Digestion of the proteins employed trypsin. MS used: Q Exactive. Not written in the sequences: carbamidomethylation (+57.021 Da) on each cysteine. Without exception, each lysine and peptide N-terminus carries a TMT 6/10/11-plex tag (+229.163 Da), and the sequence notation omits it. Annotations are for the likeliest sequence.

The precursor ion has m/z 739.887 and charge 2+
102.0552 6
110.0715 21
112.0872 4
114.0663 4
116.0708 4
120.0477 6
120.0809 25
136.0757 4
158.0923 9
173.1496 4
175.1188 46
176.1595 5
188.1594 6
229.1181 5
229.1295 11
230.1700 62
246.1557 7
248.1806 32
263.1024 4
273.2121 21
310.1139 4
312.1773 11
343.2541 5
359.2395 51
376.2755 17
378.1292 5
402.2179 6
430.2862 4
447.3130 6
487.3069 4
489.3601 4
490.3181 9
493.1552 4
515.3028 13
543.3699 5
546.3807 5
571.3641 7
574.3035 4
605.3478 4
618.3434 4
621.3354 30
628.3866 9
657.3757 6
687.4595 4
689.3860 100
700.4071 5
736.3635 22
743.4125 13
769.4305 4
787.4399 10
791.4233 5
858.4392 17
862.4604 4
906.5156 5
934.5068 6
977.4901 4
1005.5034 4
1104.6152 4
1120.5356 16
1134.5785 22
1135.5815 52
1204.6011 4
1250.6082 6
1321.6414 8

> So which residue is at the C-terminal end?
That is arginine (R).

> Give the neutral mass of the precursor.
Mass (neutral) 1477.759 Da, computed as (m/z − 1.00728) × 2.

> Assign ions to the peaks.
y1 175.1188, y2 246.1557, y3 359.2395, y5 621.3354, y6 736.3635, y10 1134.5785, b2 402.2179, b3 515.3028, b4 628.3866, b5 743.4125, b6 858.4392, b7 1005.5034, b8 1120.5356, y1-NH3 158.0923, y2-NH3 229.1295, a3 487.3069, int. DDF 378.1292, int. DDFD 493.1552, imm(R-NH3) 112.0872, imm(F) 120.0809, intact tag 230.1700

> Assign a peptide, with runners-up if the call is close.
{"N[Deamidated]GLIDDFDIAR": "99%"}

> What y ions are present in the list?
y1, y2, y3, y5, y6 and y10.

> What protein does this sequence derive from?
Cell division protein FtsA (ftsA, P63764), residues 43 to 53.